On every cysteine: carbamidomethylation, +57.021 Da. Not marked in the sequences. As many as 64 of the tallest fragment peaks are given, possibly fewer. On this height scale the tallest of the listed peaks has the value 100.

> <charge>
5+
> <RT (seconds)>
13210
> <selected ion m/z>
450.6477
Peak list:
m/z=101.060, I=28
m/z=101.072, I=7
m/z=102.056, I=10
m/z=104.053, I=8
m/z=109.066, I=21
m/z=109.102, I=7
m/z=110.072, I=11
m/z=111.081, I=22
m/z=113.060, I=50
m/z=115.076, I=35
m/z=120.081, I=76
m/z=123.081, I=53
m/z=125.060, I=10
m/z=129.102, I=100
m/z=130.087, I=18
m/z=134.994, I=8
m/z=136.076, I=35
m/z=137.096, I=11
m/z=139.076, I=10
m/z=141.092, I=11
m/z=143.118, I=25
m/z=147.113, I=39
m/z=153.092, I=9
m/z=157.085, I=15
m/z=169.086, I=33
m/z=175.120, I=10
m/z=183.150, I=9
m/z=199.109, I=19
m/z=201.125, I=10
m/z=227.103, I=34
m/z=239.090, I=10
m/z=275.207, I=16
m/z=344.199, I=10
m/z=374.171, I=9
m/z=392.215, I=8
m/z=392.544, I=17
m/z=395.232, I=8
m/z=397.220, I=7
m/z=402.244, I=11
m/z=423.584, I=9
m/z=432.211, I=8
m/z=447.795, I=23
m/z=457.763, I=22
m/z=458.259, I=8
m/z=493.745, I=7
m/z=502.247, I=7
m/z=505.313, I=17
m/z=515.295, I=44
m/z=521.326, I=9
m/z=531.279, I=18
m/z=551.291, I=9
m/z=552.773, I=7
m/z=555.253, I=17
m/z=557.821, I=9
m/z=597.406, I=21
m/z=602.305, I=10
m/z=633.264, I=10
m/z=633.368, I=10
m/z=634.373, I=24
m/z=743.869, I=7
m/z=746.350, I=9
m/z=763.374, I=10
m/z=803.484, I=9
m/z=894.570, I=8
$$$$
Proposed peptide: QSYRDLKEVTPEGLQMVKK
Match confidence: 90%
Modified residues: none
Chemical formula: C98H165N27O31S
Mass error: +6.0 ppm
Bonds covered: 7 of 18
Taxon: Homo sapiens
Precursor neutral mass: 2248.202 Da
Annotation:
- y_1-H2O, 129.102
- y_9++, 515.295
- y_1, 147.113
- imm Y, 136.076
- y_8-H2O++, 457.763
- y_1-NH3, 130.087
- y_4, 505.313
- y_2, 275.207
- y_7++, 402.244
- b_6, 763.374
- y_5, 633.368
- b_5-NH3, 633.264
- b_10-NH3++, 602.305
- imm E, 102.056
- b_9-H2O++, 551.291
- b_6-NH3, 746.350
- y_7, 803.484
- y_8-NH3++, 458.259
- imm M, 104.053
- b_8-NH3++, 502.247
- b_13-NH3++, 743.869
- a_1, 101.072

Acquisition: The sample derives from Homo sapiens. Precursor fragmentation: HCD.